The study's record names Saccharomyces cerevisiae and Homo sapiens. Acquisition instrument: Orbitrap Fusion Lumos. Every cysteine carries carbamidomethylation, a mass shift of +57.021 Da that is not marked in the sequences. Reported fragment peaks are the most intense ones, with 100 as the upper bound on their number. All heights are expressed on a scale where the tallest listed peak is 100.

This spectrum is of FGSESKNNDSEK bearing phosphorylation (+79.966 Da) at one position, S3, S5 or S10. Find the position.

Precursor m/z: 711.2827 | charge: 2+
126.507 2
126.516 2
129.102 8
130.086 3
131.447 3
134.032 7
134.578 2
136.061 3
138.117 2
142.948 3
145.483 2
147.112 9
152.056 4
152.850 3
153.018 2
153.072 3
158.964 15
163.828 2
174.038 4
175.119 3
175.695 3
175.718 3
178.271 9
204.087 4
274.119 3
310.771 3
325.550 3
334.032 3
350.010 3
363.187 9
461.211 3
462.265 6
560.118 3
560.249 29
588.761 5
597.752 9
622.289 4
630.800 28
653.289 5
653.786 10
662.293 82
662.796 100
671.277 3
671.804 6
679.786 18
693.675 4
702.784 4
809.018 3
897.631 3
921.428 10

The site is S3, and the peptide is written FGS[Phospho]ESKNNDSEK. Putting the modification on S3 matches y8^2 at 461.211 and y8 at 921.428; putting it on S5 does not. When tested against y3 at 363.187, y8^2 at 461.211 and y8 at 921.428, the placement at S3 holds and the placement at S10 does not.

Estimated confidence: 0.98
Annotated peaks:
y1-18: 129.10
y1-17: 130.09
y1: 147.11
b3-98: 274.12
y3: 363.19
y8^2: 461.21
y10-98^2: 560.25
y11-98^2: 588.76
p-98^2: 662.29
p-98^2+i: 662.80
p-17^2: 702.78
y8: 921.43